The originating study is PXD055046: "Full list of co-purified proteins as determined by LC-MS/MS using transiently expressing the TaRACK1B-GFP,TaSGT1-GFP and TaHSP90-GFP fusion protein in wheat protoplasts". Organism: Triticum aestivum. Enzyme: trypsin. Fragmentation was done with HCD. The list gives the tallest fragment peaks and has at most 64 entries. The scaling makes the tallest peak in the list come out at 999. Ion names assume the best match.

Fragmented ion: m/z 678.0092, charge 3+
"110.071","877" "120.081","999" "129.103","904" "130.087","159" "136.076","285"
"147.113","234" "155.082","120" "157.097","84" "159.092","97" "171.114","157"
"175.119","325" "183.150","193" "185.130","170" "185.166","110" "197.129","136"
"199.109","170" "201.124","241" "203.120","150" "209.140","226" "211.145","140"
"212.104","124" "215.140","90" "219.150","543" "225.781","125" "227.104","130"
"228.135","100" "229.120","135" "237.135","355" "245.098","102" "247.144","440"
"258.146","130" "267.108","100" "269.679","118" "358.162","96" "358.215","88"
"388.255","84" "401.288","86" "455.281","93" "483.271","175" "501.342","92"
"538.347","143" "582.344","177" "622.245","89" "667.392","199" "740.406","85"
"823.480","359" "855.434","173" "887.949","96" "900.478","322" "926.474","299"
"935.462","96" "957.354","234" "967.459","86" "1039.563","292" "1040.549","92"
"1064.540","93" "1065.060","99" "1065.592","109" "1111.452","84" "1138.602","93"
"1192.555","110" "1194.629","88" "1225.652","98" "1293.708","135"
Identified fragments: {"175.119": "y1 +R", "740.406": "y6", "855.434": "y7 +D", "926.474": "y8 +A", "1039.563": "y9 +I", "1225.652": "y11 +SV", "247.144": "b2 +VF", "219.150": "a2", "110.071": "immonium H", "120.081": "immonium F"}
Suggested sequence: VFMVDNTSVIADEVLSHR - high
Molecular formula: C88H142N24O29S | Mass error: -1.8 ppm | Bonds covered: 7 of 17 | Order not fixed by the main ion series: V1-F2, M3-T7, S8-V9, E13-H17
Likely co-fragmented peptide: VFVHVPSEIAAHEVEEIGVEHLLR, charge 4, m/z 678.11; its peaks: y3 401.288, b4 483.271, y4 538.347, b5 582.344, y5 667.392, y7 823.480